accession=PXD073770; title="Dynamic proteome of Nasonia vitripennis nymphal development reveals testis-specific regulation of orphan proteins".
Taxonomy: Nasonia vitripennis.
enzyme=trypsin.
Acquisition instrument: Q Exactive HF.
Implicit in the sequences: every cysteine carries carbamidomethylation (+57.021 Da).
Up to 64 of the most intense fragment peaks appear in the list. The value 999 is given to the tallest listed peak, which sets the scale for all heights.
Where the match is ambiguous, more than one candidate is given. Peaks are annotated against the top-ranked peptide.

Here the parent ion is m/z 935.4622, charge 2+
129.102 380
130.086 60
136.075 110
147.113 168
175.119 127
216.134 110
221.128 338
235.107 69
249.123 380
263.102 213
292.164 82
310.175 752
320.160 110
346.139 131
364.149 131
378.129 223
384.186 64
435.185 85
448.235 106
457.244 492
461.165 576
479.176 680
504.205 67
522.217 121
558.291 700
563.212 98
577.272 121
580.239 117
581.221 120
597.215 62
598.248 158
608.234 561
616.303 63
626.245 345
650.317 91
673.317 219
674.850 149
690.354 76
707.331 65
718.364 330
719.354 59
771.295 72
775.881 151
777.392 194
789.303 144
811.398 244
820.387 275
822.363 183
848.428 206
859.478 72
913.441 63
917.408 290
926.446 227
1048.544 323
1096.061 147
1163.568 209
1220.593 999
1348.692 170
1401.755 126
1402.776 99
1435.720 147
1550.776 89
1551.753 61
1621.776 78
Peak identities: 175.119 (y1) | 448.235 (y3) | 577.272 (y4) | 690.354 (y5) | 777.392 (y6) | 848.428 (y7) | 1048.544 (y9) | 1163.568 (y10) | 1220.593 (y11) | 1348.692 (y12) | 674.850 (y12^2) | 1435.720 (y13) | 718.364 (y13^2) | 1550.776 (y14) | 775.881 (y14^2) | 1621.776 (y15) | 811.398 (y15^2) | 249.123 (b2) | 320.160 (b3) | 435.185 (b4) | 522.217 (b5) | 650.317 (b6) | 707.331 (b7) | 822.363 (b8) | 504.205 (b5-18) | 221.128 (a2) | 292.164 (a3) | 926.446 (p-18^2) | 216.134 (int SK)
Leading candidate: TFADSKGDISASIECLR
Match confidence: 90%
Modified residues: only the fixed ones
Elemental formula: C78H128N22O29S
Theoretical neutral mass: 1868.8938 Da
Error: +8.6 ppm
Bond coverage: 13 of 16
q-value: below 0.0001
Protein: Aldehyde dehydrogenase domain-containing protein (A0A7M7QWC3)
Protein positions: 104-120